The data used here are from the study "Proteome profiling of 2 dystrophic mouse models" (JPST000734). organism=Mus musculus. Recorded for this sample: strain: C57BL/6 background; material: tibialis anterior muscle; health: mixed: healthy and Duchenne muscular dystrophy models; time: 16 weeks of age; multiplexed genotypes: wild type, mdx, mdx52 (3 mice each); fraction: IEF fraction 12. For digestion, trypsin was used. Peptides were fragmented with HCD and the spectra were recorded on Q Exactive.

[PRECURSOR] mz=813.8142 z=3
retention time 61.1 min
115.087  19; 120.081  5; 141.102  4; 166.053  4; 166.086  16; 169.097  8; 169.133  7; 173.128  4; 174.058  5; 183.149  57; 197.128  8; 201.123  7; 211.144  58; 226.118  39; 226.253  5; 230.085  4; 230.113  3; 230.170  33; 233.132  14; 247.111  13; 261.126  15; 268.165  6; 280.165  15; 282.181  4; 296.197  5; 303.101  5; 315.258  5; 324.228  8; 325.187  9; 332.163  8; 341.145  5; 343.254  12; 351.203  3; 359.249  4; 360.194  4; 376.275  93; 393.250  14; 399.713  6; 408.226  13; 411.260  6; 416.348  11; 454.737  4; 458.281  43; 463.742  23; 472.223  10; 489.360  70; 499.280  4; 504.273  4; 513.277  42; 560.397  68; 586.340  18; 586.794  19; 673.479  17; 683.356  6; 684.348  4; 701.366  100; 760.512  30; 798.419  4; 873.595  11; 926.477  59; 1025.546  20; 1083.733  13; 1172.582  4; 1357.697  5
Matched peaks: y1 +K[TMT6plex] 376.275 | y2 +L 489.360 | y3 +A 560.397 | y4 +I 673.479 | y5 +S 760.512 | y6 +I 873.595 | y8 +PL 1083.733 | b1 +[TMT6plex]-I 343.254 | b2 +N[Deamidated] 458.281 | b3 +Q 586.340 | b4 +D 701.366 | b5 +P 798.419 | b6 +Q 926.477 | b7 +V 1025.546 | b8 +M[Oxidation] 1172.582 | y1-NH3 359.249 | b4-H2O 683.356 | a1 315.258 | internal AP-CO 141.102 | internal AP 169.097 | internal IS-CO 173.128 | internal PL-CO 183.149 | internal IS 201.123 | internal PL 211.144 | internal PQ 226.118 | internal M[Oxidation]L-CO 233.132 | internal VM[Oxidation] 247.111 | internal M[Oxidation]L 261.126 | internal LAP 282.181 | internal PLI 324.228 | internal PQV 325.187 | internal M[Oxidation]LA 332.163 | internal QDP 341.145 | internal VM[Oxidation]L 360.194 | internal PLIS 411.260 | internal PQVM[Oxidation] 472.223 | cleaved tag 230.170
Hits:
- [TMT6plex]-IN[Deamidated]QDPQVM[Oxidation]LAPLISIALK[TMT6plex]	high, 99%
Mass error: -0.7 ppm; Intensity explained: 77%; Bonds covered: 15 of 17; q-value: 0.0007; From protein: Phosphoglucomutase-1 (Pgm1, Q9D0F9); Position in protein: 528-545; Neutral mass: 2438.421 Da; Stretches of unproven order: L9-A10, P11-L12